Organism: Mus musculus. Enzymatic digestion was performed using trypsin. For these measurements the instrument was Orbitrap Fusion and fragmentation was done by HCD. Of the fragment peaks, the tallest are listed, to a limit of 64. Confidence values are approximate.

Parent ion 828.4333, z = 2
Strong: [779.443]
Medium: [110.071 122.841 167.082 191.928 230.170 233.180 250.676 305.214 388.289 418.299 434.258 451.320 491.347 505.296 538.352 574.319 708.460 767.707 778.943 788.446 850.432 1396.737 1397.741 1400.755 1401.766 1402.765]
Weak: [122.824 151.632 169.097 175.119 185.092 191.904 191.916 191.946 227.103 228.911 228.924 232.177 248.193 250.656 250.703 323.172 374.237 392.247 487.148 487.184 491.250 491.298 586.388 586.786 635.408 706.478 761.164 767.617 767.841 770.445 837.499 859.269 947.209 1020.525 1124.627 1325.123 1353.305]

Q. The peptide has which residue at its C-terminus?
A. Lysine (K).

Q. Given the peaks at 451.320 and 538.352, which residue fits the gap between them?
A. The difference is 87.032, which corresponds to serine (S), residue mass 87.032.

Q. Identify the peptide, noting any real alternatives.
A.
1. [TMTpro]-EAS[Phospho]FEGISK[TMTpro] (99%)

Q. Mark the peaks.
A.
ion	m/z
cleaved tag	305.214
b1	434.258
y1	451.320
b2	505.296
y2	538.352
b3-H3PO4	574.319
y4	708.460
prec-H3PO4++	779.443
y5	837.499
b5-H3PO4	850.432
b7-H3PO4	1020.525
y8-H3PO4	1124.627

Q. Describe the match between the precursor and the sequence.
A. +3.4 ppm, based on a calculated m/z of 828.4305.